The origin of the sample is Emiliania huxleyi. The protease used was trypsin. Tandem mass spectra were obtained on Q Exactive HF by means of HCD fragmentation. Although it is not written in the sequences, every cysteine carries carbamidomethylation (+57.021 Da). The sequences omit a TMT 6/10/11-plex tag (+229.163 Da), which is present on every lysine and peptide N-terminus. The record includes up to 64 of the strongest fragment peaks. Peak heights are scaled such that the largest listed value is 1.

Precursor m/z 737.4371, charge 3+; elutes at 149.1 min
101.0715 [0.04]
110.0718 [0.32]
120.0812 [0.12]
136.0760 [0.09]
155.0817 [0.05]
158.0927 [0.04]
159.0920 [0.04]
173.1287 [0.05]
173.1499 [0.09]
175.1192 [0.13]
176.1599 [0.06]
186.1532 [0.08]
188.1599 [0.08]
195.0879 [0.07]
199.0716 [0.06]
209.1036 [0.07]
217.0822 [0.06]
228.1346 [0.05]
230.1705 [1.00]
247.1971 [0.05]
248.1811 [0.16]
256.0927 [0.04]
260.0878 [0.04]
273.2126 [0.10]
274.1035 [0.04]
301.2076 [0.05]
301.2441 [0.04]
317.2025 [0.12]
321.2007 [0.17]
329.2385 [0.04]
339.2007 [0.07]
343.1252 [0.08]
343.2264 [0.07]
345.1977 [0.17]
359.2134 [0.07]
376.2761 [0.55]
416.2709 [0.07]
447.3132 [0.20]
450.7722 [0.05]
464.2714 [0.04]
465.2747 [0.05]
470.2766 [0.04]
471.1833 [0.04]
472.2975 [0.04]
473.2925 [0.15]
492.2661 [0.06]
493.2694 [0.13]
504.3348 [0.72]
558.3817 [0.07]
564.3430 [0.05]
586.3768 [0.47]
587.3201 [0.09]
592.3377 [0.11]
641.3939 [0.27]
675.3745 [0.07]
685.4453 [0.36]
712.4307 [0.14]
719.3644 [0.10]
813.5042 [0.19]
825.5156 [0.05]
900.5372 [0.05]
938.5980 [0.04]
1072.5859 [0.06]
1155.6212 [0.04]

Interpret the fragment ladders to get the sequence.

The precursor ion (m/z 737.4371, charge 3+) has a neutral mass of 2209.289 Da.

y series, read from the C-terminus, starting from water plus a proton (19.018):
y1 376.2761: +357.2583 = K(+229.16)
y2 447.3132: +71.0371 = A
y3 504.3348: +57.0216 = G
y4 641.3939: +137.0591 = H
y5 712.4307: +71.0368 = A
y6 825.5156: +113.0849 = L/I
y7 938.5980: +113.0824 = L/I
Final y -> MH+: 1271.70 = an open gap

b-ion ladder, read starting at the N-terminus, from a single proton (1.007):
b1 317.2025: +316.1952 = S with the terminal +229.16
b2 416.2709: +99.0684 = V
b3 473.2925: +57.0216 = G
b4 586.3768: +113.0843 = L/I
b5 685.4453: +99.0685 = V
b6 813.5042: +128.0589 = Q
b7 900.5372: +87.0330 = S
b9 1072.5859: +172.0487 = perhaps D + G (order unknown)

From b 1072.5859, y 938.5980 and the neutral mass: 200.12 = perhaps L/I + S, or T + V (order unknown)

What the steps support is SVGLVQS{172.0487}{200.12}LLAHGAK; they leave the rest open. L stands for leucine or isoleucine, which have the same mass.

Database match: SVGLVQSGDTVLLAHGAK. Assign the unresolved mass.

Gap 172.0487 -> GD (172.048)
Gap 200.12 -> TV (200.116)
The peptide's calculated mass is 2209.284 Da.

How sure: 99%
Fragment annotation:
| m/z | ion |
|---|---|
| 101.0715 | immonium Q |
| 110.0718 | immonium H |
| 195.0879 | HG internal |
| 199.0716 | DT-H2O internal |
| 209.1036 | AH internal |
| 217.0822 | DT internal |
| 228.1346 | VQ internal |
| 230.1705 | whole tag |
| 256.0927 | GDT-H2O internal |
| 260.0878 | SGD internal |
| 274.1035 | GDT internal |
| 317.2025 | b1 |
| 321.2007 | y4++ |
| 376.2761 | y1 |
| 416.2709 | b2 |
| 447.3132 | y2 |
| 473.2925 | b3 |
| 504.3348 | y3 |
| 558.3817 | a4 |
| 586.3768 | b4 |
| 641.3939 | y4 |
| 685.4453 | b5 |
| 712.4307 | y5 |
| 813.5042 | b6 |
| 825.5156 | y6 |
| 900.5372 | b7 |
| 938.5980 | y7 |
| 1072.5859 | b9 |
| 1155.6212 | b10-H2O |